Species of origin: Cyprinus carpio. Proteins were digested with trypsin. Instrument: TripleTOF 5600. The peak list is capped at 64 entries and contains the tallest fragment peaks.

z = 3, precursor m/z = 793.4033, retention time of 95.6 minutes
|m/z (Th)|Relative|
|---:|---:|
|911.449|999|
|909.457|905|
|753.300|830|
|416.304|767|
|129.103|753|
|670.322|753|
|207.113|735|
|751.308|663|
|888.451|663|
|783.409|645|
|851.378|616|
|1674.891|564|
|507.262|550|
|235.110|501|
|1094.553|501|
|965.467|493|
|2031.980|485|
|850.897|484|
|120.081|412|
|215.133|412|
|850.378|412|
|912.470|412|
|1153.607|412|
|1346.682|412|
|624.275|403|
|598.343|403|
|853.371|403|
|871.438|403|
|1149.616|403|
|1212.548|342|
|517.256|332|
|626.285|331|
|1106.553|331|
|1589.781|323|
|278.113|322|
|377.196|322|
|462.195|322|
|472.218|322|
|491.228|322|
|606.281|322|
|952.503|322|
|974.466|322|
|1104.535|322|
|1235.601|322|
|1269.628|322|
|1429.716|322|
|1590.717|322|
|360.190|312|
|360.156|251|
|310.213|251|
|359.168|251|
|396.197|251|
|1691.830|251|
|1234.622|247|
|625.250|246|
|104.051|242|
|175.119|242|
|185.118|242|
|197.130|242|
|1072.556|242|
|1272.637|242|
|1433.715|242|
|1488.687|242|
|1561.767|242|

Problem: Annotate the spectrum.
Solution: 175.119 -> y1; 507.262 -> y4; 670.322 -> y5; 783.409 -> y6; 1153.607 -> y9; 1429.716 -> y11; 1589.781 -> y12; 965.467 -> y15^2; 1072.556 -> y17^2; 235.110 -> b2; 850.897 -> y13-NH3^2; 1691.830 -> b14-NH3; 207.113 -> a2; 120.081 -> imm F

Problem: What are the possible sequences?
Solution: SFLTLVQC(cam)FENKQLYFANR, 0.99

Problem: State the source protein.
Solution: Annexin (LOC109062666, A0A8C1P2F6), residues 257 to 275.

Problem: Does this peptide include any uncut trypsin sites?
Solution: Missed sites: 1, after K12.

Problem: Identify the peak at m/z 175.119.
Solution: m/z 175.119 represents y1, namely the last residue (R), charge 1+.